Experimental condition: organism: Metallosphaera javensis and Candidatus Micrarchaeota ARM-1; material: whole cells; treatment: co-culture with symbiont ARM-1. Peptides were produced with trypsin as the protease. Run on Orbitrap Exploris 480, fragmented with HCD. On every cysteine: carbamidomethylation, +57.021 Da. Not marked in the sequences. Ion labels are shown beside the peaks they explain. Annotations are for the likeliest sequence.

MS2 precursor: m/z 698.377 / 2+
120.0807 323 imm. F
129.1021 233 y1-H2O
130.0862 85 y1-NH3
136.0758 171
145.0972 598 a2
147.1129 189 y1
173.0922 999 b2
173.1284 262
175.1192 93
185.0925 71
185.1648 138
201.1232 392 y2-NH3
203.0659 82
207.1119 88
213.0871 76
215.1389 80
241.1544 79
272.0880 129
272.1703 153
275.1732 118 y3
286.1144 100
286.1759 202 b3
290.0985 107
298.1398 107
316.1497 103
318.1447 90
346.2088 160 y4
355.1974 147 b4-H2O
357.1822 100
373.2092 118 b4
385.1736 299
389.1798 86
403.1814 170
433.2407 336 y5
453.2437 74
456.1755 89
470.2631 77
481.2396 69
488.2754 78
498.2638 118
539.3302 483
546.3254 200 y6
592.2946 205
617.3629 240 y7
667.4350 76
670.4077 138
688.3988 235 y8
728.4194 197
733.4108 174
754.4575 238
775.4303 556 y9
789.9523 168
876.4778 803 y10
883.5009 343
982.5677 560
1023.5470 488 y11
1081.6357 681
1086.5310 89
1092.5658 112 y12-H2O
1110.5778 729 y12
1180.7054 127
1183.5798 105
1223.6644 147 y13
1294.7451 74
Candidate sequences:
- TALSFTSAALSAGAK, very high
PTMs: none
Formula: C61H102N16O21
Monoisotopic mass: 1394.7405 Da
Bonds covered: 12 of 14
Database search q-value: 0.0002
Precursor neutral mass: 1394.739 Da
Order taken from the database: T1-A2, G13-A14